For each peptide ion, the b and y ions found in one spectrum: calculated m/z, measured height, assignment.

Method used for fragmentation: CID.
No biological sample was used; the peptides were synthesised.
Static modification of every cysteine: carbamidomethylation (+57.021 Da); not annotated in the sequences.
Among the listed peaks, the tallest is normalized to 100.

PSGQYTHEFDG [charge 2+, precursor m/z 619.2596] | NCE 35
BEGIN PEAKS
185.092 <2.0> b2
191.066 <2.0> y2
338.135 <5.0> y3
370.172 <6.0> b4
386.175 <3.0> b7++
450.696 <34.0> b8++
467.177 <4.0> y4
498.707 <3.0> y8++
524.230 <25.0> b9++
527.217 <3.0> y9++
533.235 <11.0> b5
570.733 <2.0> y10++
581.744 <100.0> b10++
604.236 <15.0> y5
634.283 <5.0> b6
705.284 <13.0> y6
771.342 <17.0> b7
868.347 <13.0> y7
900.385 <19.0> b8
996.406 <2.0> y8
1047.453 <7.0> b9
1053.427 <15.0> y9
1140.459 <11.0> y10
END PEAKS

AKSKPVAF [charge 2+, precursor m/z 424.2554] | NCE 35
BEGIN PEAKS
166.086 <15.0> y1
200.139 <23.0> b2
237.123 <8.0> y2
287.171 <3.0> b3
341.716 <17.0> b7++
388.737 <6.0> y7++
415.266 <100.0> b4
433.245 <10.0> y4
561.340 <6.0> y5
611.388 <12.0> b6
648.372 <77.0> y6
682.425 <23.0> b7
END PEAKS

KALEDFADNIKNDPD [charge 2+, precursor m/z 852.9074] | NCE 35
BEGIN PEAKS
346.124 <2.0> y3
442.266 <2.0> b4
460.167 <2.0> y4
557.293 <8.0> b5
588.262 <11.0> y5
623.327 <1.0> b11++
680.349 <5.0> b12++
701.346 <4.0> y6
704.361 <4.0> b6
737.862 <100.0> b13++
753.341 <2.0> y13++
775.398 <6.0> b7
786.389 <5.0> b14++
788.860 <3.0> y14++
815.389 <13.0> y7
890.425 <16.0> b8
930.416 <5.0> y8
1001.453 <5.0> y9
1004.468 <4.0> b9
1117.552 <21.0> b10
1148.522 <10.0> y10
1245.647 <9.0> b11
1263.549 <4.0> y11
1359.690 <2.0> b12
1392.591 <2.0> y12
1474.717 <29.0> b13
1505.675 <2.0> y13
1576.713 <2.0> y14
END PEAKS

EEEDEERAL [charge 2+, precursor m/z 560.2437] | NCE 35
BEGIN PEAKS
203.139 <23.2> y2
244.645 <21.4> y4++
259.092 <10.7> b2
359.240 <82.1> y3
366.680 <3.6> y6++
388.135 <5.4> b3
431.201 <23.2> y7++
459.178 <44.7> b7++
488.283 <100.0> y4
494.696 <64.3> b8++
495.722 <17.9> y8++
503.162 <32.2> b4
617.325 <41.1> y5
632.205 <7.1> b5
732.352 <50.0> y6
761.247 <5.4> b6
861.395 <26.8> y7
917.348 <14.3> b7
988.385 <5.4> b8
990.437 <1.8> y8
END PEAKS

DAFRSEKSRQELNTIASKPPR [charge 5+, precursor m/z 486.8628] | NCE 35
BEGIN PEAKS
175.119 <9.8> y1
185.116 <9.8> y3++
187.071 <7.3> b2
249.163 <2.4> y4++
272.172 <9.8> y2
292.679 <4.9> y5++
328.198 <17.1> y6++
359.853 <4.9> b9+++
369.224 <100.0> y3
384.740 <4.9> y7++
409.235 <4.9> y11+++
435.264 <4.9> y8++
445.553 <7.3> b11+++
451.921 <2.4> y12+++
461.225 <4.9> b8++
492.285 <4.9> y9++
497.319 <7.3> y4
521.262 <19.5> b13+++
532.965 <24.4> y14+++
539.275 <7.3> b9++
548.827 <75.6> y10++
554.945 <34.2> b14+++
575.664 <21.9> y15+++
577.273 <14.6> b5
584.352 <26.8> y5
592.639 <9.8> b15+++
616.318 <12.2> b16+++
645.329 <12.2> b17+++
655.389 <26.8> y6
677.378 <2.4> y12++
688.027 <4.9> b18+++
706.315 <7.3> b6
724.368 <7.3> b12++
781.390 <12.2> b13++
831.913 <24.4> b14++
888.455 <12.2> b15++
923.974 <12.2> b16++
967.490 <2.4> b17++
END PEAKS

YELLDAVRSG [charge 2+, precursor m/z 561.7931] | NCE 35
BEGIN PEAKS
293.113 <65.0> b2
319.172 <36.0> y3
406.197 <44.0> b3
415.740 <7.0> y8++
418.241 <25.0> y4
480.761 <48.0> b8++
489.278 <30.0> y5
519.281 <28.0> b4
524.277 <37.0> b9++
604.305 <100.0> y6
634.308 <16.0> b5
705.345 <12.0> b6
717.389 <63.0> y7
804.414 <21.0> b7
830.473 <97.0> y8
959.516 <4.0> y9
960.515 <17.0> b8
END PEAKS

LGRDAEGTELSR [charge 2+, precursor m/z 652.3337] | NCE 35
BEGIN PEAKS
262.151 <4.3> y2
327.214 <13.0> b3
375.235 <26.1> y3
442.241 <34.8> b4
465.220 <4.3> b9++
489.230 <15.2> y9++
504.278 <6.5> y4
513.278 <8.7> b5
521.762 <52.2> b10++
565.278 <8.7> b11++
567.281 <6.5> y10++
595.792 <17.4> y11++
605.325 <8.7> y5
642.321 <100.0> b6
662.347 <52.2> y6
699.342 <4.3> b7
791.389 <15.2> y7
800.390 <10.9> b8
862.427 <52.2> y8
929.432 <47.8> b9
977.453 <30.4> y9
1042.516 <15.2> b10
1129.548 <17.4> b11
END PEAKS

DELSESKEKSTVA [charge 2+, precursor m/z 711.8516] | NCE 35
BEGIN PEAKS
245.077 <68.5> b2
290.171 <1.4> y3
358.161 <37.0> b3
377.203 <4.1> y4
425.237 <5.5> y8++
445.193 <23.3> b4
489.759 <2.7> y9++
505.298 <20.5> y5
533.275 <37.0> y10++
567.270 <11.0> b10++
574.235 <16.4> b5
589.817 <100.0> y11++
617.794 <15.1> b11++
634.341 <23.3> y6
654.338 <43.8> y12++
661.268 <21.9> b6
667.328 <39.7> b12++
762.436 <26.0> y7
789.362 <6.8> b7
849.468 <61.6> y8
918.405 <32.9> b8
978.510 <31.5> y9
1046.500 <45.2> b9
1065.542 <50.7> y10
1133.532 <12.3> b10
1178.626 <6.8> y11
1234.580 <12.3> b11
END PEAKS